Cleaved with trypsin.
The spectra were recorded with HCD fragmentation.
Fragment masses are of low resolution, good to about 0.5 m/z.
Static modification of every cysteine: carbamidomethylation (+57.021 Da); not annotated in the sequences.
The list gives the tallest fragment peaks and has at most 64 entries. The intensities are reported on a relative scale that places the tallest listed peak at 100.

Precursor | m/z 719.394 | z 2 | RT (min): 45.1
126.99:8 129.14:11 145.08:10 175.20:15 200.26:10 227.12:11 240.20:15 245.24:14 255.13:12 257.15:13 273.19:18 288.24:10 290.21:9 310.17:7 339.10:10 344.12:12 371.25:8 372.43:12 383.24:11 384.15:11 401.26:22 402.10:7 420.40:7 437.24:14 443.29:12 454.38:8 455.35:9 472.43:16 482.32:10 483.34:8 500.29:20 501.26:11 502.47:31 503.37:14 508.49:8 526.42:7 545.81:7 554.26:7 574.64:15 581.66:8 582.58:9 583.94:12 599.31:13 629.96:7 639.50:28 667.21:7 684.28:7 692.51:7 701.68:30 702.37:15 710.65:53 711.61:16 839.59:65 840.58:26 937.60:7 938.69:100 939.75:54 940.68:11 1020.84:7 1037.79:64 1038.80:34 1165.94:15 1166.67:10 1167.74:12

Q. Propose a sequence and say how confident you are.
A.
* GSQQVVEAHTLLR, probability 99%

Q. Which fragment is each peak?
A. 126.99 (b2-H2O), 145.08 (b2), 175.20 (y1), 245.24 (a3), 255.13 (b3-H2O), 273.19 (b3), 288.24 (y2), 383.24 (b4-H2O), 384.15 (b4-NH3), 401.26 (b4 or y3), 420.40 (y7++), 472.43 (a5), 482.32 (b5-H2O), 500.29 (b5), 502.47 (y4), 503.37 (y4 isotope), 599.31 (b6), 639.50 (y5), 692.51 (y6-H2O), 839.59 (y7), 840.58 (y7 isotope), 938.69 (y8), 939.75 (y8 isotope), 1020.84 (y9-NH3), 1037.79 (y9), 1038.80 (y9 isotope), 1165.94 (y10)

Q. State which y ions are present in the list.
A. y1, y2, y4, y5, y7, y8, y9 and y10.

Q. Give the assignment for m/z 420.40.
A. Assignment for m/z 420.40: y7++, i.e. the last 7 residues (EAHTLLR), charge 2+.